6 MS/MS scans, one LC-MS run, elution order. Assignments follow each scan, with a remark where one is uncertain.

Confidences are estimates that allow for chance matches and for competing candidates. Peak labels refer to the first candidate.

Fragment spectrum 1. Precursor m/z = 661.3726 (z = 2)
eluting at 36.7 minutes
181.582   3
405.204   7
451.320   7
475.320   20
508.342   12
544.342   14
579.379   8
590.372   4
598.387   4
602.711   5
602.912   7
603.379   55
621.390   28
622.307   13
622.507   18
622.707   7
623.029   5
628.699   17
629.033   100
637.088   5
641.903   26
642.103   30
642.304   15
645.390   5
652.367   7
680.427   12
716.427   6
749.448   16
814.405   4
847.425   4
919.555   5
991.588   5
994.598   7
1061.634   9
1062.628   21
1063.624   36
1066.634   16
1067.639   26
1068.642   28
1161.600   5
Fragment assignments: 451.320 y1 +K[+304.2071], 508.342 y2 +G, 579.379 y3 +A, 847.425 y5 +TS[+79.9663], 475.320 b2 +[+304.2071]-GL, 814.405 b5 +TS[+79.9663]A, 749.448 y5-H3PO4, 645.390 b4-H3PO4, 716.427 b5-H3PO4, 652.367 precursor-H2O 2+
Peptide call: [+304.2071]-GLTS[+79.9663]AGK[+304.2071]
Confidence: 60%
Also possible: [+304.2071]-GLT[+79.9663]SAGK[+304.2071], probability 30%
These differ only in where the modification sits.

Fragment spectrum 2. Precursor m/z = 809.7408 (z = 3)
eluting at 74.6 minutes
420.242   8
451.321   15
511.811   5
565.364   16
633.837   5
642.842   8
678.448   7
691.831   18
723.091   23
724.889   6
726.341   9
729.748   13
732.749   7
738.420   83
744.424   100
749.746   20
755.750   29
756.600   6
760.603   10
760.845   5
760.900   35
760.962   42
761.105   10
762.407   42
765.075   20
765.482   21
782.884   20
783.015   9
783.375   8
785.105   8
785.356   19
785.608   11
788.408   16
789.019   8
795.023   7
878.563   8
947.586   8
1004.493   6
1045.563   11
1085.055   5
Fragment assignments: 451.321 y1 +K[+304.2071], 565.364 y2 +N, 678.448 y3 +L, 765.482 y4 +S, 878.563 y5 +I, 1045.563 y6 +S[+79.9663], 1004.493 y11 2+, 420.242 b1 +[+304.2071]-D, 691.831 b6 2+, 947.586 y6-H3PO4, 511.811 b4-H3PO4 2+, 642.842 b6-H3PO4 2+, 726.341 b7-H3PO4 2+, 782.884 b8-H3PO4 2+, 788.408 precursor-CH4SO 3+
Peptide call: [+304.2071]-DK[+304.2071]TS[+79.9663]M[+15.9949]DS[+79.9663]ISLNK[+304.2071]
Confidence: 70%
Also possible: [+304.2071]-DK[+304.2071]T[+79.9663]SM[+15.9949]DS[+79.9663]ISLNK[+304.2071], probability 30%
These differ only in where the modification sits.

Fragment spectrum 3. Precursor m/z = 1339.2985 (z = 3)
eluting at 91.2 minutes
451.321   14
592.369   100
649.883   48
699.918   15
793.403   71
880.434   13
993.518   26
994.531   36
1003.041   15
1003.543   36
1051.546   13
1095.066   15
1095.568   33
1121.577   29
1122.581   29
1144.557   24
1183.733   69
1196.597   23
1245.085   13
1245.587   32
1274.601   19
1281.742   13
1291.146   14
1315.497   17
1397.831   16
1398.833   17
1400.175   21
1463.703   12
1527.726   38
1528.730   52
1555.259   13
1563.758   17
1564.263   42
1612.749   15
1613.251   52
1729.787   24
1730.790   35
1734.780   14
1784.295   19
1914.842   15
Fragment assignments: 451.321 y1 +K[+304.2071], 1183.733 y5, 592.369 y5 2+, 649.883 y6 2+ +D, 1397.831 y7 +V, 1003.041 y12 2+, 1245.085 y16 2+, 793.403 b5, 880.434 b6 +S, 993.518 b7 +L, 1121.577 b9 +GA, 1527.726 b13, 1729.787 b15 +SD, 1281.742 y6-NH3, 994.531 y12-NH3 2+, 1051.546 y13-H2O 2+, 1095.066 y14-H3PO4 2+, 1003.543 y12 2+ isotope, 1095.568 y14-H3PO4 2+ isotope, 1122.581 b9 isotope, 1245.587 y16 2+ isotope, 1398.833 y7 isotope, 1528.730 b13 isotope, 1730.790 b15 isotope
Peptide call: [+304.2071]-SASQDSLGAGFSDSDS[+79.9663]DSEYEVVDGENK[+304.2071]K[+304.2071]
Confidence: 75%
Also possible: [+304.2071]-SASQDSLGAGFSDSDSDS[+79.9663]EYEVVDGENK[+304.2071]K[+304.2071], probability 15%
These differ only in where the modification sits.

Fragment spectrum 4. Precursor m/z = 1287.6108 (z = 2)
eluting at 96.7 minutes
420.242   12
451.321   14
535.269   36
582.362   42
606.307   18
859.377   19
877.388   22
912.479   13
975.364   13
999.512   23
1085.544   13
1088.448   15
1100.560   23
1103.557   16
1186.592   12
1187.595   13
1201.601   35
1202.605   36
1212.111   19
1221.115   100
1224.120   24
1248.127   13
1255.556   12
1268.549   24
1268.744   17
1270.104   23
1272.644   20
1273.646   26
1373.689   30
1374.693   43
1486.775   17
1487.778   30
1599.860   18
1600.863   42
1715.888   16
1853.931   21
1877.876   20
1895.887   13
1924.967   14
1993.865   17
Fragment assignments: 451.321 y1 +K[+304.2071], 582.362 y2 +M, 912.479 y5 +TND, 999.512 y6 +S, 1100.560 y7 +T, 1201.601 y8 +T, 1272.644 y9 +A, 1373.689 y10 +T, 1486.775 y11 +L, 1599.860 y12 +I, 420.242 b1 +[+304.2071]-D, 535.269 b2 +D, 606.307 b3 +A, 975.364 b6 +S[+79.9663]SD, 1088.448 b7 +I, 877.388 b6-H3PO4, 1103.557 b8-H3PO4, 1202.605 y8 isotope, 1273.646 y9 isotope, 1374.693 y10 isotope, 1487.778 y11 isotope
Peptide call: [+304.2071]-DDAS[+79.9663]SDILTATTSTNDMK[+304.2071]
Confidence: 60%
Also possible: [+304.2071]-DDASS[+79.9663]DILTATTSTNDMK[+304.2071], probability 40%
These differ only in where the modification sits.

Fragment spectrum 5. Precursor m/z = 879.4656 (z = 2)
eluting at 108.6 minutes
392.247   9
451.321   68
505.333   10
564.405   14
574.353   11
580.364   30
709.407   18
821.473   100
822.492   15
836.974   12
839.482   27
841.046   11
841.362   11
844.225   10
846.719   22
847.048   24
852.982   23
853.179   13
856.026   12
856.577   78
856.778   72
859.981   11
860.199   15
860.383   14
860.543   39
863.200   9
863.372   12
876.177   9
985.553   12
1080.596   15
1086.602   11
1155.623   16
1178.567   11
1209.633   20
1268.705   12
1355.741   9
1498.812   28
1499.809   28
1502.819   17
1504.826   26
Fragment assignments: 451.321 y1 +K[+304.2071], 580.364 y2 +E, 709.407 y3 +E, 822.492 y4 +L, 985.553 y5 +Y, 1086.602 y6 +T, 392.247 b1 +[+304.2071]-S, 505.333 b2 +L, 1178.567 b7, 1155.623 y7-H3PO4, 1268.705 y8-H3PO4, 574.353 b3-H3PO4, 1080.596 b7-H3PO4, 1209.633 b8-H3PO4
Peptide call: [+304.2071]-SLS[+79.9663]TYLEEK[+304.2071]
Confidence: 98%
Calculated mass: 1756.9145 Da
Explained intensity: 29%
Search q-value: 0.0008

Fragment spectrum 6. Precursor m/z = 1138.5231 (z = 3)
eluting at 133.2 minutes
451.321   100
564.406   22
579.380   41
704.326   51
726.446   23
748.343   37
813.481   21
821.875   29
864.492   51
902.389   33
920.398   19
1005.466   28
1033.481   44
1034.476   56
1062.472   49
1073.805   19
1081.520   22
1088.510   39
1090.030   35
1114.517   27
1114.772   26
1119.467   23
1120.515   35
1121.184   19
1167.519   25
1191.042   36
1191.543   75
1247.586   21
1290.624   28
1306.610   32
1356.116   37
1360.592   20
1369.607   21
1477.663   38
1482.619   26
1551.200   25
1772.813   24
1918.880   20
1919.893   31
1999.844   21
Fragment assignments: 451.321 y1 +K[+304.2071], 579.380 y2 +Q, 726.446 y3 +F, 813.481 y4 +S, 1081.520 y6 +TS[+79.9663], 748.343 y10 2+, 821.875 y11 2+ +F, 1062.472 y16 2+, 1191.042 y19 2+ +SGL, 1247.586 y20 2+ +L, 704.326 b6, 920.398 b8 +SE, 1033.481 b9 +L, 1120.515 b10 +S, 1290.624 b12 +GL, 1918.880 b18, 1306.610 y8-H2O, 1477.663 y10-H2O, 902.389 b8-H2O, 1034.476 b9 isotope, 1191.543 y19 2+ isotope, 1919.893 b18 isotope
Peptide call: [+42.0106]-SAIFNESELSGLDAHSAFGNNETS[+79.9663]SFQK[+304.2071]
Confidence: 50%
Also possible: [+42.0106]-SAIFNESELSGLDAHSAFGNNET[+79.9663]SSFQK[+304.2071], probability 35%
These differ only in where the modification sits.

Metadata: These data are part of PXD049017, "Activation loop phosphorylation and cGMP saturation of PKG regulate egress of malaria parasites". Sample species: Plasmodium falciparum 3D7. Recorded for this sample: strain: 3D7; material: schizonts; treatment: compound 2 for 2 h then washout for 15 min; extract: phosphopeptides (SMOAC TiO2 and Fe-NTA), high pH reversed-phase fraction; tmt mix: PKG-GFP control, pkg T695A and pkg T695E lines (rapamycin treated), 3 biological x 2 technical replicates; fraction: 4. The protein sample was treated with trypsin for digestion. Fragmentation by CID; spectra measured on Orbitrap Eclipse.